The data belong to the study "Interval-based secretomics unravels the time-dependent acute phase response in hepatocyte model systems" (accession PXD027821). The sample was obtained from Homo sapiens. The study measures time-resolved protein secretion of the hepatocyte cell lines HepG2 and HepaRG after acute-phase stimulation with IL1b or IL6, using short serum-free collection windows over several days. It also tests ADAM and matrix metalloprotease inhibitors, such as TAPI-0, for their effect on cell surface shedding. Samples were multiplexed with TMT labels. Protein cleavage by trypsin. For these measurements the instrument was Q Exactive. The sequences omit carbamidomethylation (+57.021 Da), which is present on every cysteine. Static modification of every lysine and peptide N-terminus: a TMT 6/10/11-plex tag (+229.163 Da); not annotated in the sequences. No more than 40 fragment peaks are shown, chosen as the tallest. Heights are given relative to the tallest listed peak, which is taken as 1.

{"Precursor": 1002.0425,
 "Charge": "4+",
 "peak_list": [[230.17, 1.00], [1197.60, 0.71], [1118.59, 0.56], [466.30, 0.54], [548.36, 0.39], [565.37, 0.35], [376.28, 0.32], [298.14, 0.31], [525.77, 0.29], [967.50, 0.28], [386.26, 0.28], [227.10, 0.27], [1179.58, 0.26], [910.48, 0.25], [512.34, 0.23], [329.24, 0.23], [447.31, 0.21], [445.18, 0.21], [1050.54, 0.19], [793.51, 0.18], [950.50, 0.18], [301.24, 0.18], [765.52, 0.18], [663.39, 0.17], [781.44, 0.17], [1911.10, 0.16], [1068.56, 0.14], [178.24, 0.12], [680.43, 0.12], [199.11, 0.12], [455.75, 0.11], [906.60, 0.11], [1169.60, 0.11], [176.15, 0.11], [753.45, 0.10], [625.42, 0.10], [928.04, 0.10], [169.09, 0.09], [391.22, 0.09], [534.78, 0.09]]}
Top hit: VHVSEEGTEPEAM[Oxidation]LQVLGPKPALPAGTEDTAK - 90%
PTMs: oxidation on M13; Chemical formula: C167[13C]12H293N40[15N]3O57S; Theoretical neutral mass: 4004.1385 Da; Protein match: Gelsolin (GSN, P06396); Protein's organism: Homo sapiens; Precursor neutral mass: 4004.141 Da
Fragment ions: EP-CO internal = 199.11 | EP internal = 227.10 | tag ion = 230.17 | PEA internal = 298.14 | a1 = 301.24 | b1 = 329.24 | y1 = 376.28 | b5++ = 391.22 | PEAM[Oxidation] internal = 445.18 | y2 = 447.31 | b6++ = 455.75 | b2 = 466.30 | GPK internal = 512.34 | b8-H2O++ = 525.77 | b8++ = 534.78 | y3 = 548.36 | b3 = 565.37 | LGPK internal = 625.42 | y4 = 663.39 | a5 = 753.45 | b5 = 781.44 | b6 = 910.48 | y7 = 950.50 | b7 = 967.50 | b8-H2O = 1050.54 | b8 = 1068.56 | y9 = 1118.59 | a9 = 1169.60 | b9-H2O = 1179.58 | b9 = 1197.60 | y15 = 1911.10